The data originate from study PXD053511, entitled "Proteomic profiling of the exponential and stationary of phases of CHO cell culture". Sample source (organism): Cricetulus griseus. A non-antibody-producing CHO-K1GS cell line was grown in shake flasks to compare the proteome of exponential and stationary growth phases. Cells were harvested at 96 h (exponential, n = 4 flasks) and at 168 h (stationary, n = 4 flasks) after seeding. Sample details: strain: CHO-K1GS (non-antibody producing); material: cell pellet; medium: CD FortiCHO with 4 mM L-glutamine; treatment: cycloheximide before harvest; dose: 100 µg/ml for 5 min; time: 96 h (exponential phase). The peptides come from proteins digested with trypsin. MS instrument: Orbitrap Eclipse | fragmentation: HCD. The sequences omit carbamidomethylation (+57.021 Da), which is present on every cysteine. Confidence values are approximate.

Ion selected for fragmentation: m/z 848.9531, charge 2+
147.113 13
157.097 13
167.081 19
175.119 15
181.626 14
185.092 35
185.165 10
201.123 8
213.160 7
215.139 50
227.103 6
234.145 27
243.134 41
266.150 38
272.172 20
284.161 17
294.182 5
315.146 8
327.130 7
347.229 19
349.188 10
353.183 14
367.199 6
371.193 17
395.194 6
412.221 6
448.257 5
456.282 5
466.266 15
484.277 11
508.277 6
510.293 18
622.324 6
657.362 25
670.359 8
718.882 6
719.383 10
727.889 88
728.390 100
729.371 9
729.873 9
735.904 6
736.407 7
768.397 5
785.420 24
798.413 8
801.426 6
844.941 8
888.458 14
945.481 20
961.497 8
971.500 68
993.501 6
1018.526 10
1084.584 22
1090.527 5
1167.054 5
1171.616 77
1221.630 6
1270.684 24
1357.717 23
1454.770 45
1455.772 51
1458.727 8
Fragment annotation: 147.113 -> y1; 157.097 -> int PS-CO; 167.081 -> int PS-H2O; 185.092 -> int PS; 201.123 -> int SL; 215.139 -> a2; 227.103 -> int EP; 234.145 -> y2; 243.134 -> b2; 266.150 -> int PSV-H2O; 284.161 -> int PSV; 315.146 -> int WQ; 347.229 -> y3; 371.193 -> int PSVS; 484.277 -> int PSVSL; 508.277 -> b5-H2O; 510.293 -> y4; 657.362 -> y5; 670.359 -> y11-H2O^2+; 718.882 -> y12-H2O^2+; 727.889 -> y12^2+; 728.390 -> y12^2+ iso1; 768.397 -> y6-NH3; 785.420 -> y6; 971.500 -> y7; 1084.584 -> y8; 1171.616 -> y9; 1270.684 -> y10; 1357.717 -> y11; 1454.770 -> y12; 1455.772 -> y12 iso1
Shortlist:
#1 IEPSVSLWQFYLSK: 99%
PTMs: none; Elemental formula: C82H121N17O22; Monoisotopic mass: 1695.8872 Da; Error: +2.6 ppm; Bonds covered: 12 of 13; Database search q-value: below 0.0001; Neutral mass: 1695.892 Da; Order not fixed by the main ion series: I1-E2